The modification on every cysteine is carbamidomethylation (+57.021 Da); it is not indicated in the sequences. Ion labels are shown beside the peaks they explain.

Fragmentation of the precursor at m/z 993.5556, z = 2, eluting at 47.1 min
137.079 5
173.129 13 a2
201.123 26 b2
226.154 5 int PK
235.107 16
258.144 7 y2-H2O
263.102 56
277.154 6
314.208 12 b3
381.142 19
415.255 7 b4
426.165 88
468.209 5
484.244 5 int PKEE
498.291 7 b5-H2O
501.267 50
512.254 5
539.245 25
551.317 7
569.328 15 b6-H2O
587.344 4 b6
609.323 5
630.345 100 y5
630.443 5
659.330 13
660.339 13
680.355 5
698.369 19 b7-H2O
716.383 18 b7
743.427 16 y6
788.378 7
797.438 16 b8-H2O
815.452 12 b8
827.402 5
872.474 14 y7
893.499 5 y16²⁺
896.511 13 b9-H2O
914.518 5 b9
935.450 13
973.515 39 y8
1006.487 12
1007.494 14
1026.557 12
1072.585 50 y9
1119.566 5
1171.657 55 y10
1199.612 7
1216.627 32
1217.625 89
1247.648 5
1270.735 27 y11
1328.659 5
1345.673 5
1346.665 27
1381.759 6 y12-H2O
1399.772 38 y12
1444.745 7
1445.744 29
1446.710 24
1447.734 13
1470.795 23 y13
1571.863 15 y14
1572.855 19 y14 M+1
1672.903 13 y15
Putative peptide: SLLTTAEVVVTEIPKEEK - 0.99
Elemental formula: C88H152N20O31
Calculated mass: 1985.0932 Da
Share of listed intensity explained: 49%
Bond coverage: 12 of 17
Protein match: 60 kDa heat shock protein, mitochondrial (HSPD1, P10809)
Taxon: Homo sapiens
Measured neutral mass: 1985.097 Da
Order not fixed by the main ion series: S1-L2, P14-K18
Likely also present: DFYIVEPLAFEGTPEQK (2+), giving b2 263.102, b3 426.165, y4 501.267, y7 788.378, y8 935.450, y9 1006.487, y10 1119.566, y11 1216.627

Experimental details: In terms of species, the sample is from Homo sapiens. Sample details: run type: fraction series; strain: Hep3B; material: cells; health: hepatocellular carcinoma; method: Q Exactive, data-dependent LC-MS/MS; fraction: fraction 4. How were the ions fragmented? By HCD.